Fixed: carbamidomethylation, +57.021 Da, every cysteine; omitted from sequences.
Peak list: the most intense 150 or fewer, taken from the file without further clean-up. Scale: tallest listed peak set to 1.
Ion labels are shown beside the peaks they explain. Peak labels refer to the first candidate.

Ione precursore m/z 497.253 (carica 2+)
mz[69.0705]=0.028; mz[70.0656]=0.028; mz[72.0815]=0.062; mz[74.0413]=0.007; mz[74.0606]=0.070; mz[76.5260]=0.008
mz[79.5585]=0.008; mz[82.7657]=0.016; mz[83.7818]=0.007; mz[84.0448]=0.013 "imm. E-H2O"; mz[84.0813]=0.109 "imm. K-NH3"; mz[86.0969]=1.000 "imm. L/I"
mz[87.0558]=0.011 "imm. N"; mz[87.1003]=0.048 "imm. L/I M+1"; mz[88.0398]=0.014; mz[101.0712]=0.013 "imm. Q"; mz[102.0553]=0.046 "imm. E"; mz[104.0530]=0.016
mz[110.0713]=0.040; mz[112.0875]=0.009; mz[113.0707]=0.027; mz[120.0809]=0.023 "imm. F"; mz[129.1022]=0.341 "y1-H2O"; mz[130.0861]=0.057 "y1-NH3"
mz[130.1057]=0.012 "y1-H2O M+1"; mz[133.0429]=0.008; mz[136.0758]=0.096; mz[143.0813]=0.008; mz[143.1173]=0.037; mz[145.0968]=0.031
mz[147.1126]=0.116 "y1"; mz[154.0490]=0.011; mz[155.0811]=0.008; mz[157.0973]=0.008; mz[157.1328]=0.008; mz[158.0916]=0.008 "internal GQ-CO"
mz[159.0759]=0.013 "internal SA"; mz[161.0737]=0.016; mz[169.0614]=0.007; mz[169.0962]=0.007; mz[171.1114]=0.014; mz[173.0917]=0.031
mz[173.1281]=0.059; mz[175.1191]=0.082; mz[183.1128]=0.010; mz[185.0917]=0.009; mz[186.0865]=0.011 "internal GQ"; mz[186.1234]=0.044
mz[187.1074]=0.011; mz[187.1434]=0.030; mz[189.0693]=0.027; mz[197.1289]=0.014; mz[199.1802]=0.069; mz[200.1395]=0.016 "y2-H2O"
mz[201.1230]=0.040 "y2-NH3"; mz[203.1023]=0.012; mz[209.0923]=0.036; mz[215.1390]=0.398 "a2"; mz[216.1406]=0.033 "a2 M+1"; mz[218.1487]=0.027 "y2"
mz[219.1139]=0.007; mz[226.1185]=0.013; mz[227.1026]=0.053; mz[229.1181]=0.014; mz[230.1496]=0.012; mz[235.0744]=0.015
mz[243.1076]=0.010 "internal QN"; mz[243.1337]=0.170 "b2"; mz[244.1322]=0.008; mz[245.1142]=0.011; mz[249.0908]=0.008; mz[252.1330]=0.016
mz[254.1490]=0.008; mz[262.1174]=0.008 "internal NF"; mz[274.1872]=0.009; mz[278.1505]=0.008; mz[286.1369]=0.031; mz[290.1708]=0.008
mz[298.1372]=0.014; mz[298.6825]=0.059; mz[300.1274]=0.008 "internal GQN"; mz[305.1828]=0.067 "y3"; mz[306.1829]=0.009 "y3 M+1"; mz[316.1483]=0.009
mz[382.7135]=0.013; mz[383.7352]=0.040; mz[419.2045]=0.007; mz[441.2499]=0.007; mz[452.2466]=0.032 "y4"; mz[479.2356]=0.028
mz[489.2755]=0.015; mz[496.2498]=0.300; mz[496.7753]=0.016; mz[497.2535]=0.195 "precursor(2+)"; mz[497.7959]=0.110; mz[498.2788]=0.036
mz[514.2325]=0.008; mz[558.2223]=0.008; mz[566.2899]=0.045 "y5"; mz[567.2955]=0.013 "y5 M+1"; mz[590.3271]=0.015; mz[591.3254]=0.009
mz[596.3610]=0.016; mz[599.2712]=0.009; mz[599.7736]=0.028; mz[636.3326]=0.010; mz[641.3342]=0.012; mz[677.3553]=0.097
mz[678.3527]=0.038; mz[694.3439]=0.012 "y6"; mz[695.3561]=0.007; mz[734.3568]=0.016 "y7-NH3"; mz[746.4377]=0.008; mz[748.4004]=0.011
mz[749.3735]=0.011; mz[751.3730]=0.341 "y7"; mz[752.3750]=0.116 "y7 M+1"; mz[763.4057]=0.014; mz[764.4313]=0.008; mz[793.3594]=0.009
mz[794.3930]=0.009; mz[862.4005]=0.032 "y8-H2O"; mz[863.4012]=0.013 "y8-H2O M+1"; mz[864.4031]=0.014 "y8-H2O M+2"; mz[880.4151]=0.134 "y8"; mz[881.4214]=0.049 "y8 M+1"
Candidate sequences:
1. IEGQNFSAK 99%
Elemental formula: C43H68N12O15
Calculated monoisotopic mass: 992.4927 Da
Backbone bonds with an ion: 8 of 8
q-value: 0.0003
Observed mass: 992.491 Da
Order taken from the database: none

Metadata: Proteolysis was carried out with trypsin.